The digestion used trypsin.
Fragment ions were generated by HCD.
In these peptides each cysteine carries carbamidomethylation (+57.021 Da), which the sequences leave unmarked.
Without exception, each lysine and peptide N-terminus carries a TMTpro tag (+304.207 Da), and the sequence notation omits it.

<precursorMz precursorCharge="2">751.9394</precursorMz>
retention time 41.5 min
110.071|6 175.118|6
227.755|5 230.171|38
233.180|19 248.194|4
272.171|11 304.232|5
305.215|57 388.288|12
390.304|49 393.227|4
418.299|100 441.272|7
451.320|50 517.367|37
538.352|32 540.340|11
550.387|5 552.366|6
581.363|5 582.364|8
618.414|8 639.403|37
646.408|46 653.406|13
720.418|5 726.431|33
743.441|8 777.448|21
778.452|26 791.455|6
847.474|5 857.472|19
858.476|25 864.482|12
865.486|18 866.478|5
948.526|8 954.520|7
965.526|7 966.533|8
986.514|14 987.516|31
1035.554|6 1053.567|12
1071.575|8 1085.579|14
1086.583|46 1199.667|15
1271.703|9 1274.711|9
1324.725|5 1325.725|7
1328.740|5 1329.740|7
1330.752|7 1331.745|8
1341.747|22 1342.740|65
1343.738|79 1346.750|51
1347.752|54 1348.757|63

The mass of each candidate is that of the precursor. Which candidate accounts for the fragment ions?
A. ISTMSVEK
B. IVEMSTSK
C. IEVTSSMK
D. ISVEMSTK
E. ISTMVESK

The answer is B. How many b and y ions match? 3 for A, 13 for B, 6 for C, 6 for D and 5 for E.

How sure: secure, 99%
Ions assigned:
305.215 intact tag
390.304 a1
418.299 b1
451.320 y1
517.367 b2
538.352 y2
618.414 a3
639.403 y3
646.408 b3
726.431 y4
777.448 b4
857.472 y5
864.482 b5
965.526 b6
966.533 b6+i
986.514 y6
1085.579 y7